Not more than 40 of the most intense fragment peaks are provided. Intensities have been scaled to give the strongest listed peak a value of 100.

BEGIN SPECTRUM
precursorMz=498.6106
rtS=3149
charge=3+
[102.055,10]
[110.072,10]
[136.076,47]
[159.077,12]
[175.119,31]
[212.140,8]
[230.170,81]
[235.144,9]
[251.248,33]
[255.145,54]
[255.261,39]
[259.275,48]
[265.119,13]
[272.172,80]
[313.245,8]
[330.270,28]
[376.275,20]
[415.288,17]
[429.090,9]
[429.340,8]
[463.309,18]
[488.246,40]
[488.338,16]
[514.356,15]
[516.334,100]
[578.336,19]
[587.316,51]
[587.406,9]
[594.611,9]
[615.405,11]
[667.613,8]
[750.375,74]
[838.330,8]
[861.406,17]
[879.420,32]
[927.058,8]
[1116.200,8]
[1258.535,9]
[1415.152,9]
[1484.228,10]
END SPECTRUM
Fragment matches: y1 (175.12), y2 (272.17), y4 (488.25), y5 (587.32), y6 (750.38), y7 (879.42), b2 (159.08), b3 (516.33), b4 (615.41), y2-NH3 (255.15), y7-H2O (861.41), a3 (488.34), a4 (587.41), internal-GK[TMT6plex] (415.29), internal-GK[TMT6plex]V (514.36), E immonium (102.06), Y immonium (136.08), intact tag (230.17)
Best candidate: TGK[TMT6plex]VEYVSEPR (0.99)
Mods: a TMT 6/10/11-plex tag on K3 | Formula: C63[13C]4H109N16[15N]O21 | Bonds covered: 8 of 10 | Source protein: LIM zinc-binding domain-containing protein (MGAL_10B005440, A0A8B6GV25) | Species: Mytilus galloprovincialis | Observed mass: 1492.810 Da

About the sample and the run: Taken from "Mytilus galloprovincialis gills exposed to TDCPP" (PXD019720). Species: Mytilus galloprovincialis. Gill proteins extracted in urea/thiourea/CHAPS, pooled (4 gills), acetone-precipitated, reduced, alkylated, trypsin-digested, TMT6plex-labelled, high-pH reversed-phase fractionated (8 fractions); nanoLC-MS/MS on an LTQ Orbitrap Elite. Digest: trypsin. The experiment used LTQ Orbitrap Elite as its mass spectrometer.